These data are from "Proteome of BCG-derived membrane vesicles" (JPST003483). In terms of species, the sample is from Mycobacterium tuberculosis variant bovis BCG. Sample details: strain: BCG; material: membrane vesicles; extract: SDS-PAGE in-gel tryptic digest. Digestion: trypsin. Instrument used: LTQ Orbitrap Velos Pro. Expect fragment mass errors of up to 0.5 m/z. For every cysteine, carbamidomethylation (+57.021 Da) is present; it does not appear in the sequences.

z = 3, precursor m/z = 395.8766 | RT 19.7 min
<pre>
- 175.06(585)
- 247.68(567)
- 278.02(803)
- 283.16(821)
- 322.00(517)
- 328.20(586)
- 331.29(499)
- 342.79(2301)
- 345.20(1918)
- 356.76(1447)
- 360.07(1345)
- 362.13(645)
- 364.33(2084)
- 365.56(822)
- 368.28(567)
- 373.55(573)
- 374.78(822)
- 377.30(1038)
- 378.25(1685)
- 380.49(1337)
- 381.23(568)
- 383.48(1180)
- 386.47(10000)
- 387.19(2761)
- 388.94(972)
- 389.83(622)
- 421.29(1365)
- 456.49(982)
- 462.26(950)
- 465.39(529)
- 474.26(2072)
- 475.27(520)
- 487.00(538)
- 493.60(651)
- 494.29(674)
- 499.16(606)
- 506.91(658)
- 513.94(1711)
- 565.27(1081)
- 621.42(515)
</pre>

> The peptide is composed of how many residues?
A total of 10 residues.

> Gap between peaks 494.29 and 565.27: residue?
Gap 70.98: alanine (A), residue mass 71.04.

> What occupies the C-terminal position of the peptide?
R, that is, arginine.

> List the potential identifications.
HRAEAFEAVR
Est. probability: 99%

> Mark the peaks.
| m/z | ion |
|---|---|
| 175.06 | y1 |
| 247.68 | b4²⁺ |
| 283.16 | b5²⁺ |
| 328.20 | y3-NH3 |
| 345.20 | y3 |
| 356.76 | b6²⁺ |
| 421.29 | b7²⁺ |
| 474.26 | y4 |
| 475.27 | y4 isotope |
| 494.29 | b4 |
| 565.27 | b5 |
| 621.42 | y5 |

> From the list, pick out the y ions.
y1, y3, y4 and y5.

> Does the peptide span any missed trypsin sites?
n = 1; after R2.

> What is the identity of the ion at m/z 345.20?
Ion y3 is the peak at m/z 345.20: the last 3 residues (AVR), charge 1+.

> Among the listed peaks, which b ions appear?
b4, b5, b6 and b7.